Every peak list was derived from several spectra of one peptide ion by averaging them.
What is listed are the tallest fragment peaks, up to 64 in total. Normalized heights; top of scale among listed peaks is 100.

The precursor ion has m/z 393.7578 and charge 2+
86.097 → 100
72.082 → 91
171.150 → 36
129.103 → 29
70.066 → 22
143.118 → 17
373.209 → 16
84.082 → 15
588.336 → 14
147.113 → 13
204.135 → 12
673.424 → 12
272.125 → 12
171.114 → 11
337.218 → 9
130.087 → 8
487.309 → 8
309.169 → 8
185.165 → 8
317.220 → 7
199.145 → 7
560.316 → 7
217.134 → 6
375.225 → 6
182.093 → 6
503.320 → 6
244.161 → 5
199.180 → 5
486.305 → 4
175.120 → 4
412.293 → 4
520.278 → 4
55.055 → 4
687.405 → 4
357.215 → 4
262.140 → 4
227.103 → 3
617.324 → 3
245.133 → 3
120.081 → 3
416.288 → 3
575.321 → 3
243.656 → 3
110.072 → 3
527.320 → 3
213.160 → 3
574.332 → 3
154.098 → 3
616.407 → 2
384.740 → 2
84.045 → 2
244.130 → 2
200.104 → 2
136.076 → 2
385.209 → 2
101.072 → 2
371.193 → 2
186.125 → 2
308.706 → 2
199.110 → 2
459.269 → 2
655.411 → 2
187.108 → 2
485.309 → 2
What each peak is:
Imm-K-NH3: 84.082
Imm-L/I: 86.097
y1-H2O: 129.103
y1-NH3: 130.087
a2: 143.118
y1: 147.113
b2: 171.114
y2-H2O: 244.130
y2: 262.140
y5²⁺: 308.706
y6²⁺: 337.218
y3-H2O: 357.215
y3: 375.225
b4: 412.293
y4-H2O: 485.309
y4: 503.320
y5: 616.407
y6-H2O: 655.411
y6: 673.424
Best match: LGIKLDK (99%)
Mods: none | Molecular formula: C36H67N9O10 | Theoretical neutral mass: 785.5011 Da | Intensity explained: 42% | Backbone bonds with an ion: 6 of 6

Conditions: The specimen is from Escherichia coli. Fragmented using HCD.